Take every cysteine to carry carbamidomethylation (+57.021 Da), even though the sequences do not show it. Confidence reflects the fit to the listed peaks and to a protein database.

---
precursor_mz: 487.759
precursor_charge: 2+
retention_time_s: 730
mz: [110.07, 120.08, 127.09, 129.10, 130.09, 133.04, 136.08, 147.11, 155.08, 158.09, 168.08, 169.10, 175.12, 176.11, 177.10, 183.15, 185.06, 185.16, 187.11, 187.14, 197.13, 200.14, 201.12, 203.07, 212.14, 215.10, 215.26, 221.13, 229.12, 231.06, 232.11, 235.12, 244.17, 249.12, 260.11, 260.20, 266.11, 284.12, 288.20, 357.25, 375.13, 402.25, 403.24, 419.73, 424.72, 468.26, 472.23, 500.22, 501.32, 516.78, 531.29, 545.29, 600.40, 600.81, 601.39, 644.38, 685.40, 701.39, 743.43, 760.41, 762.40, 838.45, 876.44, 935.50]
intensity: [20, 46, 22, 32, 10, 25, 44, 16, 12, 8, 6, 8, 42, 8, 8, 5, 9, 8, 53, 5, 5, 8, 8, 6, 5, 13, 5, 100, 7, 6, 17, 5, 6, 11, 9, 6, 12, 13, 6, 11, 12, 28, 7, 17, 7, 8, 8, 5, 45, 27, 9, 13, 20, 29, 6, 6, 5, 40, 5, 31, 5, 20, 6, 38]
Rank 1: DVCVVGVAR
Probability: 99%
Other candidates: none
Molecular formula: C40H71N13O13S | Bonds covered: 5 of 8 | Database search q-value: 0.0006 | Precursor neutral mass: 973.503 Da
Interpreted peaks:
| m/z | ion |
|---|---|
| 133.04 | imm C(cam) |
| 158.09 | y(1)-NH3 |
| 175.12 | y(1) |
| 187.11 | a(2) |
| 215.10 | b(2) |
| 375.13 | b(3) |
| 402.25 | y(4) |
| 501.32 | y(5) |
| 760.41 | y(7) |

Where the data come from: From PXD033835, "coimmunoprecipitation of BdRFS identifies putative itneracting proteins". Derived from Brachypodium distachyon. Recorded for this sample: material: leaf; health: healthy; extract: co-immunoprecipitation eluate, in-gel trypsin digest. Proteolysis was carried out with trypsin. Setup: Q Exactive HF, HCD.